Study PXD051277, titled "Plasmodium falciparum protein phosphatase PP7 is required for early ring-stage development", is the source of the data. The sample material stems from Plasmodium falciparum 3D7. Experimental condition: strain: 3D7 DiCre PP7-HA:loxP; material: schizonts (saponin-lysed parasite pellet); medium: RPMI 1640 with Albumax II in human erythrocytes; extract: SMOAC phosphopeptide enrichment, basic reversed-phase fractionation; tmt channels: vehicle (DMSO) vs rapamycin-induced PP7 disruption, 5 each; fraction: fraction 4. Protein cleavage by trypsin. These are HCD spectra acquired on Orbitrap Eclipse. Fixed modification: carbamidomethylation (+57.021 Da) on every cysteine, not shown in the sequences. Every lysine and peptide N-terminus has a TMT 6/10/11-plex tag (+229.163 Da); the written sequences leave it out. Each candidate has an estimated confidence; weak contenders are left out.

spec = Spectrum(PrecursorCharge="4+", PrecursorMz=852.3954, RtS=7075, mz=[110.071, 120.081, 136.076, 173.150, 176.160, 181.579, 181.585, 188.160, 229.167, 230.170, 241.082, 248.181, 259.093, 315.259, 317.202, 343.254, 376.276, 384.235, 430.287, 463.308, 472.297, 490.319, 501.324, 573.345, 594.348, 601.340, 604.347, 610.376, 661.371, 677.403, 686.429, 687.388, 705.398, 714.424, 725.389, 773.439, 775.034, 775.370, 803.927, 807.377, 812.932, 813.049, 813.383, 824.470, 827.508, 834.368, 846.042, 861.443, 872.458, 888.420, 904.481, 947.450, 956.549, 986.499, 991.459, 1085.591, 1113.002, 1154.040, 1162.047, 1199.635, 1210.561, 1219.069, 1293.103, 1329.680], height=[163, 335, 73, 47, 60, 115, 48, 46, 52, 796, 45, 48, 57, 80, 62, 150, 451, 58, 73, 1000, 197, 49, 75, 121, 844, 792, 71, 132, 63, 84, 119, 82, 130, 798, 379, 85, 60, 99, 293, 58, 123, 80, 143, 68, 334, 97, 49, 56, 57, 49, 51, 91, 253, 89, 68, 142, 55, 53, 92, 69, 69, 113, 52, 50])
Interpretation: LEEIIEENESHT[Phospho]ERTEGDNFMMSK
Conf.: 35%
Also possible: LEEIIEENES[Phospho]HTERTEGDNFMMSK 30%; LEEIIEENESHTERT[Phospho]EGDNFMMSK 30%
Localization is not certain.
Organism: Plasmodium falciparum
Explained peaks, assuming the first:
mz,ion
376.276,y1
463.308,y2
594.348,y3
725.389,y4
872.458,y5
986.499,y6
343.254,b1
472.297,b2
601.340,b3
714.424,b4
827.508,b5
956.549,b6
1085.591,b7
1199.635,b8
947.450,y14-H3PO4^2
1162.047,b18-H3PO4^2
1219.069,b19-H3PO4^2
315.259,a1
573.345,a3
686.429,a4
241.082,internal-EE-H2O
259.093,internal-EE
110.071,imm(H)
120.081,imm(F)
230.170,intact tag